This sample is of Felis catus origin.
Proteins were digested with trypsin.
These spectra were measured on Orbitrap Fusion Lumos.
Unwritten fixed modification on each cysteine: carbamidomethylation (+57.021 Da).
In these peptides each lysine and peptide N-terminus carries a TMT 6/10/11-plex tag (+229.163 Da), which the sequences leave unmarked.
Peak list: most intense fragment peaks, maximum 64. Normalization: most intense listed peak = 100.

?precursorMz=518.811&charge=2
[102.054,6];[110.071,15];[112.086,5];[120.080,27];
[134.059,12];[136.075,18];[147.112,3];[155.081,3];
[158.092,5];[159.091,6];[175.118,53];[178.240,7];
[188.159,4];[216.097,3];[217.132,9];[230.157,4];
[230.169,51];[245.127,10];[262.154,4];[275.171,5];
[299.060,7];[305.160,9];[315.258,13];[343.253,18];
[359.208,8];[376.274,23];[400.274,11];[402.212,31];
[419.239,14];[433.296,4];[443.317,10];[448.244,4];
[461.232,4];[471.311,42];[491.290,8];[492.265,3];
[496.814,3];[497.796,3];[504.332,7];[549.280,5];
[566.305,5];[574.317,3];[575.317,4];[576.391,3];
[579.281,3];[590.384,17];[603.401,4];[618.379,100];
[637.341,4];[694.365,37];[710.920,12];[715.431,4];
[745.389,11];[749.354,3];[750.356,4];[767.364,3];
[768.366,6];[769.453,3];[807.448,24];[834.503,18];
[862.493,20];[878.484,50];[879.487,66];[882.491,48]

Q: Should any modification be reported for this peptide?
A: No, none to report.

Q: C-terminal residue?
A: R = arginine.

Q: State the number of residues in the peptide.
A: The peptide has 7 residues.

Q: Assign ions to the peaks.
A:
| m/z | ion |
|---|---|
| 175.118 | y1 +R |
| 419.239 | y3 +PF |
| 566.305 | y4 +F |
| 637.341 | y5 +A |
| 694.365 | y6 +G |
| 343.253 | b1 +L |
| 400.274 | b2 +G |
| 471.311 | b3 +A |
| 618.379 | b4 +F |
| 715.431 | b5 +P |
| 862.493 | b6 +F |
| 158.092 | y1-NH3 |
| 305.160 | y2-NH3 |
| 402.212 | y3-NH3 |
| 549.280 | y4-NH3 |
| 315.258 | a1 |
| 443.317 | a3 |
| 590.384 | a4 |
| 834.503 | a6 |
| 217.132 | int(FP-CO) |
| 245.127 | int(FP) |
| 112.086 | imm. R-NH3 |
| 120.080 | imm. F |
| 230.169 | intact tag |

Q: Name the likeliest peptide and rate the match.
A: LGAFPFR
ID confidence: 99%
Lower-ranked matches: -

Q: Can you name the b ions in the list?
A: b1, b2, b3, b4, b5 and b6.